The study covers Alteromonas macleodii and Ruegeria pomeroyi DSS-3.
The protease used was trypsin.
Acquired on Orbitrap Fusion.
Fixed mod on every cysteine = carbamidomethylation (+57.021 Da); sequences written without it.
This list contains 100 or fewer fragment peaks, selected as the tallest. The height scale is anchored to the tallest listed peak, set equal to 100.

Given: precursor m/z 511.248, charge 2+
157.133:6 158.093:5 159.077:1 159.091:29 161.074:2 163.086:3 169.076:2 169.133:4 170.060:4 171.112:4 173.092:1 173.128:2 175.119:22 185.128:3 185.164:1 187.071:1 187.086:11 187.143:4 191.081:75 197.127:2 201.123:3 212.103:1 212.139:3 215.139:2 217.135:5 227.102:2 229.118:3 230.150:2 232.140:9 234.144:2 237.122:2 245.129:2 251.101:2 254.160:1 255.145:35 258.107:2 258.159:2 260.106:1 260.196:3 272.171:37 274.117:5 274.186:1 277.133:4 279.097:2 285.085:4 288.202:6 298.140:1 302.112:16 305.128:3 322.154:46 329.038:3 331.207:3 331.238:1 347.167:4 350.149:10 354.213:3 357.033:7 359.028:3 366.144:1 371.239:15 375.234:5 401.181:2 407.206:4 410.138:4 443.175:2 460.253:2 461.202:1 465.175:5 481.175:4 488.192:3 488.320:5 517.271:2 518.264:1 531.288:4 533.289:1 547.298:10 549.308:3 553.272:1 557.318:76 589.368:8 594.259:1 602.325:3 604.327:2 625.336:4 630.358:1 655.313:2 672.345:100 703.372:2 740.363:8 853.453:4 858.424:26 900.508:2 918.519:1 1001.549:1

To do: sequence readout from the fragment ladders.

The 2+ precursor ion, m/z 511.248, has neutral mass 1020.481 Da.

y ladder, starting at 19.018 for water plus a proton, read from the C-terminus:
y1 175.119: +156.101 = R
y2 272.171: +97.052 = P
y3 371.239: +99.068 = V
y4 557.318: +186.079 = W
y5 672.345: +115.027 = D
y6 858.424: +186.079 = W
From the final y ion to the whole peptide (MH+): 163.06 = Y

b ions in order from the N-terminus, measured from a proton (1.007):
b2 350.149: +349.142 = a gap that could be W + Y
b3 465.175: +115.026 = D

The peptide in the match is YWDWVPR, at 1020.482 Da by calculation.

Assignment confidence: very high
Annotated peaks:
ion	m/z
y1-NH3	158.093
W immonium	159.091
int(VP-CO)	169.133
y1	175.119
int(VP)	197.127
y2-H2O	254.160
y2-NH3	255.145
y2	272.171
int(WD-CO)	274.117
int(WD)	302.112
a2	322.154
b2	350.149
y3-NH3	354.213
y3	371.239
int(DWV)	401.181
b3	465.175
int(WDW)	488.192
y4	557.318
y5-NH3	655.313
y5	672.345
y6	858.424